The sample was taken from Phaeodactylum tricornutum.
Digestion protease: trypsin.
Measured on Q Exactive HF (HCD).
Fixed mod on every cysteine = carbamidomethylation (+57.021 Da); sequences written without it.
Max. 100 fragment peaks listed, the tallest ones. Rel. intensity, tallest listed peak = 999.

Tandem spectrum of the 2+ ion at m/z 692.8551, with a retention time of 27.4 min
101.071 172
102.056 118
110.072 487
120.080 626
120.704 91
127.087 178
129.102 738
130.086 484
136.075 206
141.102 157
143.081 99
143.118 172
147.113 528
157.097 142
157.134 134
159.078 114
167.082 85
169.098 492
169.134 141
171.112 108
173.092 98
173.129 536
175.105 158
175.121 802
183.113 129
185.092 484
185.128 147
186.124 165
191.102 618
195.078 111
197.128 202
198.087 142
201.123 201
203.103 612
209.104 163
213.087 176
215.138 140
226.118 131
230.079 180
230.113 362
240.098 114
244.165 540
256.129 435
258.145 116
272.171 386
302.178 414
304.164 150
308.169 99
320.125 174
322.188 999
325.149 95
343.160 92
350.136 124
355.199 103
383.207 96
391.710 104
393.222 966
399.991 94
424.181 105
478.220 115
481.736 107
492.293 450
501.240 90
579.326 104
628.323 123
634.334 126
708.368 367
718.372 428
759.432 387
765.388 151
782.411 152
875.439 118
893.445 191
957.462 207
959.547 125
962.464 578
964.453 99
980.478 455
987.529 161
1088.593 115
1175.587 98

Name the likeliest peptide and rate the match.
AIHAVTDGQSITTA
ID confidence: 0.99

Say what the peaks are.
191.10 y2
185.13 b2
322.19 b3
393.22 b4
492.29 b5
708.37 b7
765.39 b8
893.45 b9
980.48 b10
173.09 y2-18
875.44 b9-18
962.46 b10-18
481.74 b10-18^2
157.13 a2
308.17 internal HAV
101.07 imm(Q)
110.07 imm(H)

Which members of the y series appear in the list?
y2.